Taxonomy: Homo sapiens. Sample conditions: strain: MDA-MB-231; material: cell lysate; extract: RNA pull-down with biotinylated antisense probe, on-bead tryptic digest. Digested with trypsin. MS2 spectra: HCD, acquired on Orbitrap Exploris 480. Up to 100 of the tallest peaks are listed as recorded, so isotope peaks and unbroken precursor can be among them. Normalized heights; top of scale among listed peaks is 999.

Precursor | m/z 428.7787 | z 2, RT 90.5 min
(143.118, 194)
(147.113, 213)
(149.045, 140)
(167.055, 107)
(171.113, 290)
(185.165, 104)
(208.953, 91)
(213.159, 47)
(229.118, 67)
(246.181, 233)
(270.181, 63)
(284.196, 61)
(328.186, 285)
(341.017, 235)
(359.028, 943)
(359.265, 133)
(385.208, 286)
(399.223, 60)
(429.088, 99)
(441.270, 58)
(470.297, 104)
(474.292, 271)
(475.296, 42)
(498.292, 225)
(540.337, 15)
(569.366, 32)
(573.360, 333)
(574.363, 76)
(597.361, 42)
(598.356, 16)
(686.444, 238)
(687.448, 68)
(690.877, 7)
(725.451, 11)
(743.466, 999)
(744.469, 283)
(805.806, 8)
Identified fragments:
| m/z | ion |
|---|---|
| 143.118 | a2 |
| 147.113 | y1 |
| 171.113 | b2 |
| 185.165 | LV-CO internal |
| 213.159 | LV internal |
| 229.118 | DI internal |
| 246.181 | y2 |
| 270.181 | GLV internal |
| 284.196 | b3 |
| 328.186 | LVD internal |
| 359.265 | y3 |
| 385.208 | GLVD internal |
| 441.270 | LVDI internal |
| 470.297 | a5 |
| 474.292 | y4 |
| 475.296 | y4 isotope |
| 498.292 | b5 |
| 573.360 | y5 |
| 574.363 | y5 isotope |
| 686.444 | y6 |
| 687.448 | y6 isotope |
| 725.451 | y7-H2O |
| 743.466 | y7 |
| 744.469 | y7 isotope |
Match: LGLVDIVK (confident, 99%)
Mass error: -0.1 ppm
Cleavages seen: 7 of 7
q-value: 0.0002
Source protein: Poly [ADP-ribose] polymerase 1 (PARP1, P09874)
Species: Homo sapiens
Cleavage: one end was not made by the enzyme
Residues the ladder does not order: none